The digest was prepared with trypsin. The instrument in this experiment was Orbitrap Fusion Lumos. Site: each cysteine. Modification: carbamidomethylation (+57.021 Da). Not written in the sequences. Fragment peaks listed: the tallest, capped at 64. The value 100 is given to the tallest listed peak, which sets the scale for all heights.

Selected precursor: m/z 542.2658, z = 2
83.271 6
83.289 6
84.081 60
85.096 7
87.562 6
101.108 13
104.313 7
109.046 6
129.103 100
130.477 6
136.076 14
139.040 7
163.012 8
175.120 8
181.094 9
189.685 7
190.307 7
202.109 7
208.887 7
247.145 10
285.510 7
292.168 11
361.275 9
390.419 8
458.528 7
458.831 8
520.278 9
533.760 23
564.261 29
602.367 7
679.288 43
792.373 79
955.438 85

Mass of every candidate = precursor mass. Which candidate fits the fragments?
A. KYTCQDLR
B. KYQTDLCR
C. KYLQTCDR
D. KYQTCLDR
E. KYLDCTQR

KYLDCTQR (E). b and y ions with a match: 4 for A, 4 for B, 5 for C, 4 for D and 7 for E.

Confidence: confident, 99%
Annotation: imm K-NH3 at 84.081 | a1 at 101.108 | imm Y at 136.076 | y1 at 175.120 | b2 at 292.168 | b4 at 520.278 | precursor-NH3++ at 533.760 | y4 at 564.261 | y5 at 679.288 | y6 at 792.373 | y7 at 955.438